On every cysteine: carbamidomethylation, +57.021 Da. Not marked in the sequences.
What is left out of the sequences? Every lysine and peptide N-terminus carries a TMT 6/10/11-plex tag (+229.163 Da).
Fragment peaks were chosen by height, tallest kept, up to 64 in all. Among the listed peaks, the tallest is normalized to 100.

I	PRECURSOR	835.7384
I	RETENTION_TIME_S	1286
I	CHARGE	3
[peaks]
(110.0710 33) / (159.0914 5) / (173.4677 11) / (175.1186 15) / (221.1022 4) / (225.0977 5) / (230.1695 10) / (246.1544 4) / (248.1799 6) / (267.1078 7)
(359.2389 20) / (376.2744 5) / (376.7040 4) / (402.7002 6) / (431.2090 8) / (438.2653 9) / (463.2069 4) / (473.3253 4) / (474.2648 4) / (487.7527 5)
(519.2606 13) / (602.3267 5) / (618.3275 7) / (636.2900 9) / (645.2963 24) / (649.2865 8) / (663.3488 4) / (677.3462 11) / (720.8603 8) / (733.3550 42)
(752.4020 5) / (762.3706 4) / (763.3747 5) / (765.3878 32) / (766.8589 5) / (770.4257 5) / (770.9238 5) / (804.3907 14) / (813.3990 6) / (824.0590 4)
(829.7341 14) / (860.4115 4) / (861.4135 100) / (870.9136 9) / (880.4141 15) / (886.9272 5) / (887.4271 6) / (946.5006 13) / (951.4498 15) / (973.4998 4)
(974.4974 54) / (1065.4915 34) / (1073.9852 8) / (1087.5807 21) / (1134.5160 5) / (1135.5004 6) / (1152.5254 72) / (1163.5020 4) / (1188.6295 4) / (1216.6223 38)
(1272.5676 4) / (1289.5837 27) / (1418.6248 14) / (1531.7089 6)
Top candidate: SSDVDAGILEHSNADYQDLAR
Conf.: very high, 99%
Elemental formula: C102[13C]4H166N29[15N]O40
Calculated mass: 2504.1982 Da
Share of listed intensity explained: 85%
Bond coverage: 18 of 20
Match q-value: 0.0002
From protein: GPI ethanolamine phosphate transferase 2 (CTHT_0070300, G0SHK1)
Position in protein: 380-400
Species: Chaetomium thermophilum
Precursor neutral mass: 2504.193 Da
Stretches of unproven order: S1-D3
Marked peaks:
861.4135	b7
1152.5254	y10
974.4974	b8
733.3550	b5
1216.6223	b10
1065.4915	y9
110.0710	immonium H
765.3878	y6
1289.5837	y11
645.2963	y11++
1087.5807	b9
359.2389	y3
175.1186	y1
880.4141	y7
951.4498	y8
829.7341	precursor-H2O+++
804.3907	b6
1418.6248	y12
946.5006	a8
519.2606	b3
677.3462	b11++
230.1695	intact tag
870.9136	b15++
636.2900	y11-H2O++
720.8603	b12++
1073.9852	b18++
618.3275	b4
267.1078	internal EH
887.4271	y16++ 13C
1531.7089	y13
1135.5004	y10-NH3
813.3990	b14++
886.9272	y16++
225.0977	internal HS
1134.5160	y10-H2O
602.3267	y5
1188.6295	a10
1272.5676	y11-NH3
474.2648	y4
246.1544	y2

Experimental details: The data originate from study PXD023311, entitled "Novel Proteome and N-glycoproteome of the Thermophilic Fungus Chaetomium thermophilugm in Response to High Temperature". Derived from Thermochaetoides thermophila. The digesting enzyme was trypsin. The peptide ions were fragmented by HCD; the mass spectrometer was Q Exactive Plus.